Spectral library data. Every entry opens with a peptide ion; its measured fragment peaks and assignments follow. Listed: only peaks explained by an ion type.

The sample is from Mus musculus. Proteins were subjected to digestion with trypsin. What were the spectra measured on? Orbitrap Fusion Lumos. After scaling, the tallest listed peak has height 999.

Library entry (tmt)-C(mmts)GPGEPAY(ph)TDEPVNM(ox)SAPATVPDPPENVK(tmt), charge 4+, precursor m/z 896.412
<peaks>
* 169.0970[64] [int PA]
* 213.0868[82] [int PD]
* 216.0419[52] [Imm-Y(ph)]
* 230.1701[102] [intact tag]
* 252.1342[212] [int PAT-H2O]
* 262.0856[42] [int NM(ox)]
* 270.1447[89] [int PAT]
* 311.1713[61] [int PVN]
* 351.2026[44] [y4-NH3(2+)]
* 376.2757[202] [y1]
* 408.2449[167] [y5(2+)]
* 412.1268[76] [int PAY(ph)]
* 436.1887[45] [b2]
* 456.7713[999] [y6(2+)]
* 475.3441[71] [y2]
* 562.8113[63] [y8(2+)]
* 589.3871[150] [y3]
* 590.2626[45] [b4]
* 616.2758[49] [int PVNM(ox)SA]
* 628.2015[59] [int PAY(ph)TD]
* 691.3107[96] [a5]
* 718.4297[102] [y4]
* 719.3054[516] [b5]
* 815.4823[235] [y5]
* 887.3950[105] [b7]
* 912.5347[517] [y6]
* 1124.6140[145] [y8]
* 1130.4244[86] [b8]
* 1346.4983[83] [b10]
* 1475.5410[124] [b11]
</peaks>
Match confidence: very high

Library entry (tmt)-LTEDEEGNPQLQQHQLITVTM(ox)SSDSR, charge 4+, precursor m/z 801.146
<peaks>
* 102.0549[235] [Imm-E]
* 175.1188[158] [y1]
* 226.1185[335] [int PQ]
* 230.1701[494] [intact tag]
* 262.1509[774] [y2]
* 343.2542[214] [b1]
* 444.3023[190] [b2]
* 551.2422[345] [y5]
* 573.3445[357] [b3]
* 634.2789[199] [y6-CH4SO]
* 688.3715[999] [b4]
* 698.2777[209] [y6]
* 735.3267[450] [y7-CH4SO]
* 789.4202[178] [a5]
* 799.3254[462] [y7]
* 817.4140[860] [b5]
* 834.3948[185] [y8-CH4SO]
* 898.3934[188] [y8]
* 935.4429[501] [y9-CH4SO]
* 946.4560[437] [b6]
* 988.9803[199] [b15(2+)]
* 999.4404[473] [y9]
* 1003.4786[664] [b7]
* 1011.0217[138] [y18-CH4SO(2+)]
* 1043.0228[206] [y18(2+)]
* 1048.5270[211] [y10-CH4SO]
* 1089.5284[143] [a8]
* 1100.4950[187] [b8-NH3]
* 1112.5243[193] [y10]
* 1117.5214[785] [b8]
* 1161.6083[189] [y11-CH4SO]
</peaks>
Match confidence: very high

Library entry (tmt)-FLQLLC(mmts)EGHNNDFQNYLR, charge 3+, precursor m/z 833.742
<peaks>
* 110.0713[759] [Imm-H]
* 120.0807[238] [Imm-F]
* 175.1189[348] [y1]
* 230.1701[845] [intact tag]
* 377.2385[320] [b1]
* 490.3223[363] [b2]
* 618.3812[999] [b3]
* 731.4654[937] [b4]
* 840.4354[520] [y6]
* 844.5490[491] [b5]
* 955.4626[233] [y7]
* 993.5449[282] [b6]
* 1069.5042[347] [y8]
* 1122.5874[275] [b7]
* 1179.6090[373] [b8]
* 1183.5468[532] [y9]
</peaks>
Match confidence: very high

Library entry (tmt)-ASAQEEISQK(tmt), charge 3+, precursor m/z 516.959
<peaks>
* 102.0549[153] [Imm-E]
* 230.1702[157] [intact tag]
* 241.0818[147] [int EE-H2O]
* 259.0925[76] [int EE]
* 301.2074[56] [b1]
* 376.2759[522] [y1]
* 388.2395[125] [b2]
* 431.2817[60] [a3]
* 459.2768[418] [b3]
* 487.3080[135] [y2-NH3]
* 504.3347[315] [y2]
* 559.3405[68] [a4]
* 573.3561[49] [y3-H2O]
* 574.3403[62] [y3-NH3]
* 587.3354[532] [b4]
* 591.3666[999] [y3]
* 688.3833[98] [a5]
* 704.4507[200] [y4]
* 716.3780[549] [b5]
* 817.4255[150] [a6]
* 845.4203[842] [b6]
</peaks>
Match confidence: very high